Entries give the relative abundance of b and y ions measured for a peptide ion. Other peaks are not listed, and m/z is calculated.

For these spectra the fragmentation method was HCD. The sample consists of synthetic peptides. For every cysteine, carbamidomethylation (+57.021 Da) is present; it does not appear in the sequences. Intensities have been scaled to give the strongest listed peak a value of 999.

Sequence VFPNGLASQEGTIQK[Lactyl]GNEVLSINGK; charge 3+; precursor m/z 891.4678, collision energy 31
147.1128	441	y1
204.1343	148	y2
216.1343	52	y4++
247.1441	593	b2
318.1772	972	y3
431.2613	750	y4
458.2398	243	b4
515.2612	80	b5
518.2933	921	y5
628.3453	397	b6
631.3774	784	y6
679.8674	31	y12++
730.4457	316	y7
736.4094	183	y13++
786.4145	156	b8
821.9254	72	b15++
850.4361	178	b16++
907.4576	86	b17++
914.4730	162	b9
971.9789	34	b18++
973.5313	76	y9
1030.5527	999	y10
1043.5156	156	b10
1100.5371	10	b11
1121.5712	51	b21++
1201.5848	212	b12
1213.6298	138	y23++
1230.6688	592	y11
1263.6454	51	b24++
1314.6688	96	b13
1442.7274	73	b14
1642.8435	24	b15
1699.8650	26	b16

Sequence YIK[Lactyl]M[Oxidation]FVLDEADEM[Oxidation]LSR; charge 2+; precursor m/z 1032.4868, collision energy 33
175.1190	298	y1
262.1510	101	y2
277.1547	109	b2
375.2350	136	y3
477.2708	716	b3
624.3062	154	b4
651.3130	246	y5
766.3400	123	y6
771.3746	117	b5
837.3771	212	y7
870.4430	49	b6
966.4197	353	y8
1081.4467	633	y9
1194.5306	999	y10
1293.5991	497	y11
1440.6675	486	y12
1587.7029	155	y13
1787.8190	59	y14

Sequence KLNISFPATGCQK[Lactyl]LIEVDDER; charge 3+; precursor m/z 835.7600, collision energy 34
175.1190	705	y1
304.1616	922	y2
419.1885	235	y3
534.2155	365	y4
556.3453	114	b5
633.2839	370	y5
703.4138	427	b6
762.3264	815	y6
875.4105	999	y7
988.4946	601	y8
1188.6107	197	y9

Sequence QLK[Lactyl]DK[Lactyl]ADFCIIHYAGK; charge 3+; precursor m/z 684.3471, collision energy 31
138.0893	32	y3++
147.1128	451	y1
204.1343	657	y2
242.1499	318	b2
275.1714	603	y3
288.1505	235	y5++
344.6925	115	y6++
379.2082	61	b5++
414.7267	46	b6++
438.2347	749	y4
442.2660	106	b3
472.2402	35	b7++
554.7841	64	y9++
557.2930	345	b4
575.2936	999	y5
625.7897	62	b9++
688.3777	867	y6
738.8738	4	b11++
757.4091	12	b5
801.4617	600	y7
828.4462	12	b6
943.4731	177	b7
1090.5415	31	b8

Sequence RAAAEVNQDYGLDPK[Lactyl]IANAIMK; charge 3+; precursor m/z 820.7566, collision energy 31
147.1128	392	y1
278.1533	322	y2
299.1826	153	b3
299.6690	22	b6++
356.6905	27	b7++
391.2374	25	y3
420.7198	64	b8++
462.2745	15	y4
478.2332	283	b9++
499.2623	444	b5
529.3074	931	y9++
576.3174	204	y5
588.2756	46	b11++
598.3307	443	b6
647.3545	261	y6
671.8736	18	y12++
712.3737	270	b7
760.4386	362	y7
840.4323	307	b8
850.9155	24	b15++
955.4592	662	b9
960.5547	179	y8
1046.0250	28	y18++
1057.6074	999	y9
1118.5225	178	b10
1172.6344	268	y10
1175.5439	382	b11
1288.6281	125	b12
1342.7399	70	y12
1403.6550	545	b13
1500.7078	25	b14
1620.8302	27	y14

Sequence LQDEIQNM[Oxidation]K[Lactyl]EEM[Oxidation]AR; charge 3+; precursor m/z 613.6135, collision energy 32
175.1190	660	y1
242.1499	668	b2
246.1561	225	y2
326.1420	26	y5++
357.1768	233	b3
393.1915	323	y3
426.2000	78	y6++
486.2195	399	b4
522.2341	670	y4
599.3035	211	b5
651.2767	999	y5
677.3105	124	y10++
727.3621	248	b6
841.4050	70	b7
851.3928	849	y6
988.4404	66	b8
998.4282	339	y7
1112.4711	62	y8
1188.5565	13	b9
1240.5297	11	y9

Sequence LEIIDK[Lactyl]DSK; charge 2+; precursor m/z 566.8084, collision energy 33
147.1128	138	y1
234.1448	199	y2
243.1339	999	b2
349.1718	133	y3
356.2180	115	b3
389.2031	12	y6++
445.7451	10	y7++
510.2664	20	y8++
549.2878	309	y4
664.3148	657	y5
777.3989	759	y6
890.4829	954	y7
1019.5255	254	y8

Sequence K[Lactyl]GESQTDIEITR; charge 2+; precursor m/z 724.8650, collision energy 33
175.1190	251	y1
258.1448	583	b2
276.1666	278	y2
387.1874	832	b3
389.2507	282	y3
474.2195	145	b4
518.2933	329	y4
602.2780	69	b5
631.3774	442	y5
746.4043	354	y6
847.4520	855	y7
975.5106	414	y8
1060.4794	30	b9
1062.5426	999	y9
1173.5634	151	b10
1191.5852	453	y10
1248.6067	843	y11